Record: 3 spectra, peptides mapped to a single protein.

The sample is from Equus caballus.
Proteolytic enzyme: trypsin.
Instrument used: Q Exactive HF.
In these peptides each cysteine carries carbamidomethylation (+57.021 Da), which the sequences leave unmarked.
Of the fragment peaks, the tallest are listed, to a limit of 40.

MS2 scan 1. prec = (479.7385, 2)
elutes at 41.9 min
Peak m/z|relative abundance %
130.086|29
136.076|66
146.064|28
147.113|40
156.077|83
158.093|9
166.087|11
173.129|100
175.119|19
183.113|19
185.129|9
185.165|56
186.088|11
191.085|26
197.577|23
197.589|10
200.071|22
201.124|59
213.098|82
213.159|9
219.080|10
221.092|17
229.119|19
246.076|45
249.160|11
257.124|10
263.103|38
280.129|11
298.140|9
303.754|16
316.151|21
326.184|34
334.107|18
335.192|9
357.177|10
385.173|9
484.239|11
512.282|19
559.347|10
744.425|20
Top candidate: MSDLSVIGH [0.99]
Peaks accounted for:
y1 156.077
y2 213.098
y3 326.184
a2 191.085
SDL internal 316.151
y5 512.282
b3 334.107
b2 219.080
SDL-H2O internal 298.140

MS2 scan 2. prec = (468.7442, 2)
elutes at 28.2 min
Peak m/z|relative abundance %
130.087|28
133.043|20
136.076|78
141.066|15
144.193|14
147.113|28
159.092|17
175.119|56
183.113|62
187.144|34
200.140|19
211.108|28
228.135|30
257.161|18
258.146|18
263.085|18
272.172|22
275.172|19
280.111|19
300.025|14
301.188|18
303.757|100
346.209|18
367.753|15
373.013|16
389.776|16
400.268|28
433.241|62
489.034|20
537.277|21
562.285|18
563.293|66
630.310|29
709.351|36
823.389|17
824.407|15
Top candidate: LNFESAQK [0.99]
Peaks accounted for:
y4 433.241
y6 709.351
b2 228.135
y1-NH3 130.087
y1 147.113
b2-NH3 211.108
a2 200.140
y2 275.172
y2-H2O 257.161
y3 346.209
y2-NH3 258.146
y5 562.285
y7 823.389

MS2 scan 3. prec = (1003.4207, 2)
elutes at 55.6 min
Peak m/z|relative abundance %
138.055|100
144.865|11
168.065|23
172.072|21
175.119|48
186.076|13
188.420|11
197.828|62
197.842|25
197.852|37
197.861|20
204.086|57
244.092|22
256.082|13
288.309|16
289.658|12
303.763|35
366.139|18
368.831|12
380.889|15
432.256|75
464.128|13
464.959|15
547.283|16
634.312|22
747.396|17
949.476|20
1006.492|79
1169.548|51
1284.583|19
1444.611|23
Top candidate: NGFDQCDYGW[+15.9949]LSDASVR [0.90]
Peaks accounted for:
y9 1006.492
y4 432.256
y10 1169.548
y1 175.119
y12 1444.611
DQ internal 244.092
y6 634.312
b2 172.072
y8 949.476
y11 1284.583
y7 747.396
y5 547.283

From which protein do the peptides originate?
Versican core protein (VCAN, A0A5F5PVK6).